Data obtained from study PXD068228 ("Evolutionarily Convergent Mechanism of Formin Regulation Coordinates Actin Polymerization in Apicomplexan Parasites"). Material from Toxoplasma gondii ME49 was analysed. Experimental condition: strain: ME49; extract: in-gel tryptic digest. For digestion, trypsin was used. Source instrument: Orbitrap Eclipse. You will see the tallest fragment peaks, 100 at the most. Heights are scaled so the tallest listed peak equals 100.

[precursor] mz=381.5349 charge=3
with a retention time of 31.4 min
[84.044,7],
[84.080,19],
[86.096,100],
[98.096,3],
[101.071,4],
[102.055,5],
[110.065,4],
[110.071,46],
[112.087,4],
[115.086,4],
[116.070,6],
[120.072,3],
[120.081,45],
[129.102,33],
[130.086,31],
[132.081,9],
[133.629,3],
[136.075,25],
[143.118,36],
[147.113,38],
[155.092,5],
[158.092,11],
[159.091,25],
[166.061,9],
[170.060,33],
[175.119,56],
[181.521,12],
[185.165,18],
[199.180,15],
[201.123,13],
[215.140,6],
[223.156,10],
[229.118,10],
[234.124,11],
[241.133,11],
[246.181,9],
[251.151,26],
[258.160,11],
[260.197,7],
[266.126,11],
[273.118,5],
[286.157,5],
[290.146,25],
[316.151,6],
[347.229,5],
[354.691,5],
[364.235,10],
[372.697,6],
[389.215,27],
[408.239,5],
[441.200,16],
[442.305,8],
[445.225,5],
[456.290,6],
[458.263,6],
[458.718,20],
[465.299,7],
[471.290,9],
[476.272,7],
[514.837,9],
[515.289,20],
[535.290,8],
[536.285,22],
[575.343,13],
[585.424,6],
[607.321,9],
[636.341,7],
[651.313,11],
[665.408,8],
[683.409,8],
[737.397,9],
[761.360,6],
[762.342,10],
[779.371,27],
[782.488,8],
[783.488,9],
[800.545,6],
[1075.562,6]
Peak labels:
| m/z | ion |
|---|---|
| 175.119 | y1 +R |
| 290.146 | y2 +D |
| 389.215 | y3 +V |
| 536.285 | y4 +F |
| 651.313 | y5 +D |
| 779.371 | y6 +Q |
| 458.718 | y7^2+ +H |
| 364.235 | b3 +LLH |
| 607.321 | b5 +QD |
| 158.092 | y1-NH3 |
| 273.118 | y2-NH3 |
| 761.360 | y6-H2O |
| 762.342 | y6-NH3 |
| 199.180 | a2 |
| 84.044 | imm. Q-NH3 |
| 86.096 | imm. L/I |
| 101.071 | imm. Q |
| 110.071 | imm. H |
| 112.087 | imm. R-NH3 |
| 120.081 | imm. F |
Top candidate: LLHQDFVDR (confidence 90%)
Precursor mass error: -4.5 ppm; Cleavages seen: 7 of 8; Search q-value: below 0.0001; Organism: Toxoplasma gondii; Order taken from the database: none